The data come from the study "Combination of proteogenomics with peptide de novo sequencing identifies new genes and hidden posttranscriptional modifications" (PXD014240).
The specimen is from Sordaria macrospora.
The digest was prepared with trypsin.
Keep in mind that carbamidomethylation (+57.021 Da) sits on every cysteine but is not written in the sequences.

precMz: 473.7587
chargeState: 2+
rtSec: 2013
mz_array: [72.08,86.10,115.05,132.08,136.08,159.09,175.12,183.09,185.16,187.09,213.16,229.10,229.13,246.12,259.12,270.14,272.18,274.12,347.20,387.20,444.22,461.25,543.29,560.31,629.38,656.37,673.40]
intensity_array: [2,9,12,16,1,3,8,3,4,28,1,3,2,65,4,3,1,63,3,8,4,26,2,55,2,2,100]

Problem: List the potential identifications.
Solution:
#1 SWLVNTAR (prob. 99%)

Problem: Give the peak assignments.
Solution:
175.12,y1
347.20,y3
461.25,y4
560.31,y5
673.40,y6
274.12,b2
387.20,b3
229.13,y2-NH3
444.22,y4-NH3
543.29,y5-NH3
656.37,y6-NH3
246.12,a2
185.16,internal-LV-CO
213.16,internal-LV
72.08,imm(V)
86.10,imm(L/I)
159.09,imm(W)

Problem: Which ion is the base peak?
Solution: m/z 673.40 is due to y6, that is, the last 6 residues (LVNTAR), charge 1+.

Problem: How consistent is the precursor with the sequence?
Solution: The deviation from the calculated m/z of 473.7589 is -0.4 ppm.

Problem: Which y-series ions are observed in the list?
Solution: y1, y3, y4, y5 and y6.

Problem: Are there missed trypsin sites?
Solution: The peptide contains none.